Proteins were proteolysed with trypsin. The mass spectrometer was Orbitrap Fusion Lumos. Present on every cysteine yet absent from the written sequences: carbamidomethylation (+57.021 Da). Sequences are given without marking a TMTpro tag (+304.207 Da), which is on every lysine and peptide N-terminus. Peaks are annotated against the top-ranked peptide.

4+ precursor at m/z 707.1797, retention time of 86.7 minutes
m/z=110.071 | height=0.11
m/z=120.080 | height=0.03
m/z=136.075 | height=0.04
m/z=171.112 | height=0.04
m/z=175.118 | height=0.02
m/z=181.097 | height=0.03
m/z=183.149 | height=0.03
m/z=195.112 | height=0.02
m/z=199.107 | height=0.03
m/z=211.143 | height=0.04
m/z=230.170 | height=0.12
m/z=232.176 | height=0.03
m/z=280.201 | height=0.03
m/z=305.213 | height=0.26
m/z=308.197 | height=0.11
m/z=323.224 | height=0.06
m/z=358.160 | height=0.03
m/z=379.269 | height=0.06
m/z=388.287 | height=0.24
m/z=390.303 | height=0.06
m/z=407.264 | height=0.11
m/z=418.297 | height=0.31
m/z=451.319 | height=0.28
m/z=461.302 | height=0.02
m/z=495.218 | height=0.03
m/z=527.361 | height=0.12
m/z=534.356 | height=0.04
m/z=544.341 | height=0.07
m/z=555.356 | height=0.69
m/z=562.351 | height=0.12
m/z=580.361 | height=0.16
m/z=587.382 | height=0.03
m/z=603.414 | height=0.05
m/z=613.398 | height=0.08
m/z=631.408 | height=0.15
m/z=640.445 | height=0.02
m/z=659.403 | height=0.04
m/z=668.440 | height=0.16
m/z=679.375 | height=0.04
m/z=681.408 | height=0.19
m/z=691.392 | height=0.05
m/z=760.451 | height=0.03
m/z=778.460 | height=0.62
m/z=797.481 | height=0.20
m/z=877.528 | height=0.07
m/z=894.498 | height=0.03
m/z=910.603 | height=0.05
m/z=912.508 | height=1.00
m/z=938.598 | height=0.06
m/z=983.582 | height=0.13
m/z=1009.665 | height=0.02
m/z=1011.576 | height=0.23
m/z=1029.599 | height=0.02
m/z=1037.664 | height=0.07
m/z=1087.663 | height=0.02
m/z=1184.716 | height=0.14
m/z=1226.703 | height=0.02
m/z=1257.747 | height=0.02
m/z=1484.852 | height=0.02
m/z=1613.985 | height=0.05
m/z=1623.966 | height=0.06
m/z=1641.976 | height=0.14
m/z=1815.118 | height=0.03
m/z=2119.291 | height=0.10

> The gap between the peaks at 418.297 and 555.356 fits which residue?
It works out to 137.059, which fits histidine (H) (residue mass 137.059).

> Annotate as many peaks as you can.
imm. H (110.071); int. PT-CO (171.112); int. PT-H2O (181.097); int. PI-CO (183.149); int. PP (195.112); int. PT (199.107); int. PI (211.143); intact tag (305.213); int. PPI (308.197); int. IED (358.160); a1 (390.303); int. PPIV (407.264); b1 (418.297); y1 (451.319); int. HIED (495.218); a2 (527.361); int. TK (534.356); y7++ (544.341); b2 (555.356); y2-H2O (562.351); y2 (580.361); int. PTK-H2O (613.398); int. PTK (631.408); a3 (640.445); b3 (668.440); y3 (681.408); y4-H2O (760.451); y4 (778.460); b4 (797.481); y5 (877.528); b5-H2O (894.498); b5 (912.508); int. PTKPPI (938.598); a6 (983.582); b6 (1011.576); y7 (1087.663); y8 (1184.716); a9 (1613.985); b9-H2O (1623.966); b9 (1641.976); y11 (1815.118)

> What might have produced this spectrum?
* LHIEDVPTKPPIVPTEK: almost certain